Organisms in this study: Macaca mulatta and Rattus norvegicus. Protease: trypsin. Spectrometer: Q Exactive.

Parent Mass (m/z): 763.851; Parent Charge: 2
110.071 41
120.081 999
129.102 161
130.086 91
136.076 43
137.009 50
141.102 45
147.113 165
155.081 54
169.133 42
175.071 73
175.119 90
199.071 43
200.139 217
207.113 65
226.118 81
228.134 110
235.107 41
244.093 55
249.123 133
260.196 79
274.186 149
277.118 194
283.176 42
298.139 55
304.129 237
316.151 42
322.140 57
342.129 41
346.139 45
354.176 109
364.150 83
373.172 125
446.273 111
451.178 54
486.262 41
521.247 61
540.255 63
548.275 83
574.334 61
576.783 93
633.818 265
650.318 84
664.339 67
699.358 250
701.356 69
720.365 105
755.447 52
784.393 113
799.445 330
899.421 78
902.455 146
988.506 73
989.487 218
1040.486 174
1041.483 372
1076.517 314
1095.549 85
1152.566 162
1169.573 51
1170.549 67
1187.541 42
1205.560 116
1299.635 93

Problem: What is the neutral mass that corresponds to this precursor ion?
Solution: 1525.687 Da [(m/z − 1.00728) × 2].

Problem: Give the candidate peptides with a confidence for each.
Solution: {"SSFESSCPQQWIK": "99%"}

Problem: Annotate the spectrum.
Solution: F immonium (120.08); y6 (799.45); y9 (1076.52); b3-H2O (304.13); y8 (989.49); y1 (147.11); y1-H2O (129.10); y7 (902.46); y10 (1205.56); y3 (446.27); PQQ internal (354.18); y1-NH3 (130.09); SFE internal (364.15); y2 (260.20); b2 (175.07); PQQW internal (540.26); y4 (574.33); b3 (322.14); b4 (451.18); SFE-H2O internal (346.14); y10-H2O (1187.54)